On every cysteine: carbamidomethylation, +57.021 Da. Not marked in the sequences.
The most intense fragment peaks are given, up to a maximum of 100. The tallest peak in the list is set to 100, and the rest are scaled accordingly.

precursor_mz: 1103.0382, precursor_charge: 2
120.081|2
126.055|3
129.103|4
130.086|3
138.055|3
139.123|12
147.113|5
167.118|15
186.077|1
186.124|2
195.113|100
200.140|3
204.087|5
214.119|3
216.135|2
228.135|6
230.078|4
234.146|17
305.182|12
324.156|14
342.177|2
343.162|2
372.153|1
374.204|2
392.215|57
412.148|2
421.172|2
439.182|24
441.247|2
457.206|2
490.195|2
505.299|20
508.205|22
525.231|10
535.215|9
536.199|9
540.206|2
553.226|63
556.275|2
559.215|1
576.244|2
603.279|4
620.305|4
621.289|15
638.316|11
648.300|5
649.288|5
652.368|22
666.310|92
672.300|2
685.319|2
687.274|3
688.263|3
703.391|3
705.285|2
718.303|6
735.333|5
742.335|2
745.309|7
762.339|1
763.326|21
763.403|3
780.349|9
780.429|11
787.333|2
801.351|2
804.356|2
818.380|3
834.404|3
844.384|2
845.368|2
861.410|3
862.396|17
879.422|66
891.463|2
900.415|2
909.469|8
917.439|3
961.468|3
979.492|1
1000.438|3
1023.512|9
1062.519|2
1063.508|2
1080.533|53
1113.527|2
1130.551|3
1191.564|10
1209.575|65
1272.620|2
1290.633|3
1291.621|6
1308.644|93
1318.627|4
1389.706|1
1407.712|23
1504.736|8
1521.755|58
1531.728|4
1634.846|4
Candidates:
1) ADAAPDEKVLDSGFREIEN[Deamidated]K (prob. 0.25)
Neutral mass: 2204.062 Da
Peak annotations:
120.081 → imm. F
129.103 → y1-H2O
130.086 → y1-NH3
147.113 → y1
780.349 → b8-H2O
879.422 → b9-H2O
1062.519 → y9-H2O
1063.508 → y9-NH3
1080.533 → y9
1290.633 → y11-H2O
1291.621 → y11-NH3
1308.644 → y11
1389.706 → y12-H2O
1407.712 → y12

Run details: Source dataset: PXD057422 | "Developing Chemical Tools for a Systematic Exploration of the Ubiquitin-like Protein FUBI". The sample originates from Homo sapiens. Sample conditions: strain: HEK293T; material: cell lysate pulldown; extract: neutravidin affinity pulldown. Digestion was done with trypsin. Analysis was carried out on Orbitrap Exploris 480. Where isotope peaks gave a fragment's charge, it was converted to its singly charged m/z.